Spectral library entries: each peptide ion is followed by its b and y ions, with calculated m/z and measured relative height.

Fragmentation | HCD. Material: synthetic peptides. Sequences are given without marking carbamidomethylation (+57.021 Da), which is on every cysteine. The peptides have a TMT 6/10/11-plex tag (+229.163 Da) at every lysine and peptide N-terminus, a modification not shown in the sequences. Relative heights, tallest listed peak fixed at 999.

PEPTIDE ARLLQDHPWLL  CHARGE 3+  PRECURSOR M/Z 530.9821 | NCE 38
132.102 [10] [y1+]
245.186 [30] [y2+]
406.271 [10] [b5++]
463.785 [999] [b6++]
532.314 [919] [b7++]
580.841 [60] [b8++]
673.880 [20] [b9++]
926.562 [40] [b6+]
1063.621 [20] [b7+]

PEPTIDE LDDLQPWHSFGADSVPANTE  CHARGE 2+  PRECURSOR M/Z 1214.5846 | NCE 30
249.108 [30] [y2+]
343.254 [40] [b1+]
363.151 [70] [y3+]
434.188 [20] [y4+]
458.281 [110] [b2+]
531.241 [999] [y5+]
573.308 [260] [b3+]
630.309 [40] [y6+]
686.392 [100] [b4+]
734.875 [50] [b10++]
763.385 [90] [b11++]
798.904 [100] [b12++]
814.451 [470] [b5+]
856.418 [280] [b13++]
899.934 [260] [b14++]
911.504 [40] [b6+]
949.468 [160] [b15++]
997.994 [30] [b16++]
1033.513 [40] [b17++]
1090.534 [40] [b18++]
1097.583 [130] [b7+]
1141.058 [10] [b19++]
1234.642 [90] [b8+]
1321.674 [30] [b9+]
1331.586 [10] [y13+]
1468.742 [10] [b10+]
1711.828 [10] [b13+]

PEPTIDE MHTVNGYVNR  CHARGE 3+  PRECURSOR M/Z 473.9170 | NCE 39
175.119 [470] [y1+]
249.638 [849] [b2++]
289.162 [130] [y2+]
300.162 [500] [b3++]
349.696 [50] [b4++]
361.211 [839] [b1+]
388.230 [270] [y3+]
406.718 [40] [b5++]
435.229 [80] [b6++]
498.270 [899] [b2+]
551.294 [130] [y4+]
599.317 [210] [b3+]
608.315 [500] [y5+]
722.358 [999] [y6+]
821.426 [160] [y7+]
922.474 [30] [y8+]

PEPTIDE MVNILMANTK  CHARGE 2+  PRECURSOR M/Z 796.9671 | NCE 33
361.211 [430] [b1+]
376.276 [999] [y1+]
460.279 [280] [b2+]
477.323 [599] [y2+]
574.322 [420] [b3+]
591.366 [270] [y3+]
662.403 [340] [y4+]
687.406 [320] [b4+]
793.444 [350] [y5+]
800.490 [350] [b5+]
906.528 [350] [y6+]
931.531 [170] [b6+]
1002.568 [130] [b7+]
1019.612 [90] [y7+]
1116.611 [80] [b8+]
1133.655 [140] [y8+]
1232.723 [110] [y9+]

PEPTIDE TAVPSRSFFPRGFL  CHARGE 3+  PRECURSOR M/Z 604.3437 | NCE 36
132.102 [130] [y1+]
279.170 [90] [y2+]
331.218 [100] [b1+]
402.255 [480] [b2+]
421.258 [320] [b6++]
464.774 [80] [b7++]
492.293 [50] [y4+]
501.323 [999] [b3+]
538.309 [140] [b8++]
563.811 [50] [y9++]
589.346 [460] [y5+]
611.843 [669] [b9++]
655.854 [100] [y11++]
660.369 [70] [b10++]
685.408 [90] [b5+]
736.414 [240] [y6+]
740.907 [200] [y13++]
883.482 [170] [y7+]
970.515 [360] [y8+]

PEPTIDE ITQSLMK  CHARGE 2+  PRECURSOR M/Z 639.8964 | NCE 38
343.254 [789] [b1+]
376.276 [999] [y1+]
444.302 [290] [b2+]
507.316 [440] [y2+]
572.361 [290] [b3+]
620.400 [250] [y3+]
659.393 [360] [b4+]
707.432 [480] [y4+]
772.477 [280] [b5+]
835.491 [220] [y5+]
903.517 [270] [b6+]
936.539 [789] [y6+]

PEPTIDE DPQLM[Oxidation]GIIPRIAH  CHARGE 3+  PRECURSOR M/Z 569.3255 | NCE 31
156.077 [420] [y1+]
227.114 [50] [y2+]
297.180 [160] [y5++]
340.198 [10] [y3+]
345.197 [210] [b1+]
353.722 [120] [y6++]
410.264 [30] [y7++]
438.774 [80] [y8++]
442.250 [30] [b2+]
496.299 [30] [y4+]
512.292 [170] [y9++]
568.834 [130] [y10++]
570.308 [859] [b3+]
593.352 [999] [y5+]
681.390 [60] [y12++]
683.393 [500] [b4+]
683.889 [30] [b10++]
706.436 [509] [y6+]
740.431 [60] [b11++]
775.950 [380] [b12++]
819.520 [90] [y7+]
830.428 [70] [b5+]
876.541 [490] [y8+]
887.449 [250] [b6+]
1000.534 [70] [b7+]
1023.577 [120] [y9+]
1113.618 [20] [b8+]
1136.661 [10] [y10+]

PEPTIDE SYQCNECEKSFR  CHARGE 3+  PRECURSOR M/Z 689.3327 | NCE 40
175.119 [999] [y1+]
317.202 [519] [b1+]
322.187 [130] [y2+]
383.742 [170] [y4++]
409.219 [220] [y3+]
448.264 [50] [y5++]
480.266 [609] [b2+]
528.279 [310] [y6++]
592.800 [90] [y7++]
608.324 [889] [b3+]
649.822 [80] [y8++]
729.837 [90] [y9++]
766.477 [110] [y4+]
768.355 [230] [b4+]
793.866 [140] [y10++]
829.389 [50] [b9++]
872.905 [60] [b10++]
875.398 [190] [y11++]
882.398 [260] [b5+]
895.520 [70] [y5+]
946.440 [330] [b11++]
1011.440 [230] [b6+]
1055.551 [170] [y6+]
1171.471 [80] [b7+]
1298.636 [90] [y8+]
1300.514 [170] [b8+]
1458.667 [120] [y9+]

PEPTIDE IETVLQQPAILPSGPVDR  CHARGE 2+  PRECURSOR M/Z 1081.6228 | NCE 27
175.119 [350] [y1+]
343.254 [220] [b1+]
472.297 [270] [b2+]
573.345 [240] [b3+]
672.413 [380] [b4+]
727.373 [739] [y7+]
785.497 [360] [b5+]
840.457 [380] [y8+]
913.556 [470] [b6+]
1041.614 [999] [b7+]
1121.631 [899] [y11+]
1209.704 [90] [b9+]
1249.690 [280] [y12+]
1322.788 [290] [b10+]
1377.749 [230] [y13+]
1435.872 [430] [b11+]
1490.833 [260] [y14+]
1589.901 [70] [y15+]
1690.949 [90] [y16+]

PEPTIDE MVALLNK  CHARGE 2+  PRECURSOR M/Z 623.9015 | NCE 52
361.211 [999] [b1+]
376.276 [150] [y1+]
460.279 [559] [b2+]
490.319 [120] [y2+]
531.316 [519] [b3+]
603.403 [50] [y3+]
644.400 [100] [b4+]
716.487 [20] [y4+]
757.484 [10] [b5+]
787.524 [10] [y5+]

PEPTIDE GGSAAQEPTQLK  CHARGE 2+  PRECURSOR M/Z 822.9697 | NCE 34
287.192 [130] [b1+]
344.213 [120] [b2+]
376.276 [779] [y1+]
431.245 [280] [b3+]
489.360 [370] [y2+]
502.282 [400] [b4+]
572.332 [10] [y8++]
573.319 [440] [b5+]
617.418 [160] [y3+]
701.378 [480] [b6+]
718.466 [70] [y4+]
815.519 [999] [y5+]
830.421 [949] [b7+]
944.561 [140] [y6+]
1028.521 [60] [b9+]
1072.620 [80] [y7+]
1143.657 [70] [y8+]
1156.580 [110] [b10+]
1214.694 [30] [y9+]
1269.664 [50] [b11+]
1301.726 [10] [y10+]
1358.748 [20] [y11+]

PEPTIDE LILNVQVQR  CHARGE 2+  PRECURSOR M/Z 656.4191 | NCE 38
175.119 [999] [y1+]
303.178 [110] [y2+]
343.254 [979] [b1+]
402.246 [100] [y3+]
456.338 [609] [b2+]
530.305 [110] [y4+]
569.422 [320] [b3+]
629.373 [100] [y5+]
683.465 [849] [b4+]
743.416 [270] [y6+]
856.500 [450] [y7+]
910.592 [340] [b6+]
969.584 [529] [y8+]
1009.661 [110] [b7+]
1137.719 [100] [b8+]

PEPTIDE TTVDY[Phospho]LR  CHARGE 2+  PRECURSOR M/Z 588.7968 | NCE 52
175.119 [999] [y1+]
288.203 [130] [y2+]
331.218 [330] [b1+]
432.266 [350] [b2+]
531.233 [270] [y3+]
531.334 [160] [b3+]
646.260 [30] [y4+]
646.361 [629] [b4+]
846.376 [30] [y6+]